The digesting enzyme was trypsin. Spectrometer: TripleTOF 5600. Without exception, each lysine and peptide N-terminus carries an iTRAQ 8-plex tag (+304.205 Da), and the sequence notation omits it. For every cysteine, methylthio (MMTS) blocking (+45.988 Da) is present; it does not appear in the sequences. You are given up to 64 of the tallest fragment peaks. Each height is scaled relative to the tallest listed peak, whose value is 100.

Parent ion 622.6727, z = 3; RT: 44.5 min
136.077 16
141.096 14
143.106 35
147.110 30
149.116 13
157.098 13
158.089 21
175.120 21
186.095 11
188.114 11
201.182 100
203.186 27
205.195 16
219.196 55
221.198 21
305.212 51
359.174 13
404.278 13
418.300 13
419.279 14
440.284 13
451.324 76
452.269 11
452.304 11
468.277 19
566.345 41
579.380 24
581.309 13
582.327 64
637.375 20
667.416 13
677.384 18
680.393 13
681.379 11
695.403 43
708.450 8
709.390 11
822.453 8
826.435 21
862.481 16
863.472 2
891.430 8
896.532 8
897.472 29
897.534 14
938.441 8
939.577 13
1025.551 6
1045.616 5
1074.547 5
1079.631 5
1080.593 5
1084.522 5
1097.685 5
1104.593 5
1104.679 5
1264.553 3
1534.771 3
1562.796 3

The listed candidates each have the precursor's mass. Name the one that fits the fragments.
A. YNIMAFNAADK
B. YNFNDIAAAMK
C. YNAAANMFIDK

Candidate A, YNIMAFNAADK.

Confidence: 99%
Interpreted peaks: 136.077 -> immonium Y, 305.212 -> intact tag, 359.174 -> int NIM, 440.284 -> a1, 451.324 -> y1, 468.277 -> b1, 566.345 -> y2, 582.327 -> b2, 637.375 -> y3, 667.416 -> a3, 677.384 -> b3-H2O, 695.403 -> b3, 822.453 -> y5, 826.435 -> b4, 897.472 -> b5